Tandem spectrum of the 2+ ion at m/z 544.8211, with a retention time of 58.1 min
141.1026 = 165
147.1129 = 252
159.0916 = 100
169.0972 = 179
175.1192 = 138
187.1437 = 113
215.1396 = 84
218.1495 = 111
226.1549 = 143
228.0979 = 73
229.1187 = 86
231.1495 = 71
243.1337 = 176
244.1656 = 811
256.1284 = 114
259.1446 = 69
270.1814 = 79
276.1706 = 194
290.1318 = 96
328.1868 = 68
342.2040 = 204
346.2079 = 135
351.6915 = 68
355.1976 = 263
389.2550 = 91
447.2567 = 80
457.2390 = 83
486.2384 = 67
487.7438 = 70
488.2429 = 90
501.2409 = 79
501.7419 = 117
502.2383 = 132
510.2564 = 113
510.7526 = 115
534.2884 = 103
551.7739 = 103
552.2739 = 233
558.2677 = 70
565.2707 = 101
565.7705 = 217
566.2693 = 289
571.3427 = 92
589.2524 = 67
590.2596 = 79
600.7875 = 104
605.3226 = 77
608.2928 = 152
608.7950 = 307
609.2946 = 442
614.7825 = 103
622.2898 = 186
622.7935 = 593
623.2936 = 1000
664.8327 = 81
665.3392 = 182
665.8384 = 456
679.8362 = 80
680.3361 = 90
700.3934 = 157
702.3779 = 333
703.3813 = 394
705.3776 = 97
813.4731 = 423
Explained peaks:
  147.1129 y1
  226.1549 y2-18
  244.1656 y2
  259.1446 b2-17
  276.1706 b2
  328.1868 internal EVV
  342.2040 internal LEV
  355.1976 y3-18
  389.2550 b3
  571.3427 y5
  700.3934 y6
  813.4731 y7
Proposed sequence: FKLEVVEPK
Estimated confidence: very high, 99%
Modifications: none | Theoretical neutral mass: 1087.6277 Da | Precursor error: -0.1 ppm | Intensity explained: 24% | Bond coverage: 5 of 8 | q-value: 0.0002 | Species: Equus caballus | Precursor neutral mass: 1087.628 Da | Order not fixed by the main ion series: F1-K2, V5-E7
Further peaks fit a co-eluting peptide: MWRDGRGAAQNIIPASTGAAK, 4+, precursor 543.53. Ions: y2 218.1495, y4 346.2079, y5 447.2567, y6 534.2884, b4 589.2524, y7 605.3226, y8 702.3779

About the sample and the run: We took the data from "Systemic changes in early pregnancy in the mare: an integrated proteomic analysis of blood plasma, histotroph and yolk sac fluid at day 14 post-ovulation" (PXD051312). The sample was taken from Equus caballus. Proteins were proteolysed with trypsin. Fragmentation was done with HCD.